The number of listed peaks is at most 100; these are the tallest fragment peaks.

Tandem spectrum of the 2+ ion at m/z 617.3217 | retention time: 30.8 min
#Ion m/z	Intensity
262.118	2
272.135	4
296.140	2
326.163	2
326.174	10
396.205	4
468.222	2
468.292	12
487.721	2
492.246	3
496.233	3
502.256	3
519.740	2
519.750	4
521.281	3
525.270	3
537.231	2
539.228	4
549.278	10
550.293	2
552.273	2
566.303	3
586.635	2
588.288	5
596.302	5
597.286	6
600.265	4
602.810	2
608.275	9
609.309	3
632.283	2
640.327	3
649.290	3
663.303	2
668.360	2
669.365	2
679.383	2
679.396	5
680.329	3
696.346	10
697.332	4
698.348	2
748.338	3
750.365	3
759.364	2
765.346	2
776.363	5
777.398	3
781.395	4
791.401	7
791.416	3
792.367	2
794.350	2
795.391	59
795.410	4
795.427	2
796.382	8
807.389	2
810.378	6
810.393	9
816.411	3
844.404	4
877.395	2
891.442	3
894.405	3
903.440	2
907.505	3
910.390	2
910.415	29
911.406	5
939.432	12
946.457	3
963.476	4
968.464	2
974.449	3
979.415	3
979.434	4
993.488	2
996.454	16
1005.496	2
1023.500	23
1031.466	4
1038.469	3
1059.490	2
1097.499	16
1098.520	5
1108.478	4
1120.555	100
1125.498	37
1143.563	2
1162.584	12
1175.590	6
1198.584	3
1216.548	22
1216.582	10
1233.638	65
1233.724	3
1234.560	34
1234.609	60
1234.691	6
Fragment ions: 597.29 y5, 795.39 y7, 910.42 y8, 1023.50 y9, 1120.56 y10, 795.43 b8, 680.33 y6-H2O, 1005.50 y9-H2O, 552.27 y10-NH3++, 1233.64 precursor, 326.17 internal-PID
What it could be:
#1 IPIDPTTGYQ[Deamidated]K (prob. 90%)
Elemental formula: C56H88N12O19; Calculated mass: 1232.6289 Da; Precursor mass error: -0.0 ppm; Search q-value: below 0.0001; Neutral mass: 1232.629 Da

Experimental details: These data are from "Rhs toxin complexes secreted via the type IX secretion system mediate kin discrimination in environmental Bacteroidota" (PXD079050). Organism: Chryseobacterium nematophagum. Experimental condition: material: culture supernatant (secreted proteins); genotype: wild type; time: overnight culture; extract: TCA precipitation. Digestion protease: trypsin. What were the spectra measured on? timsTOF HT.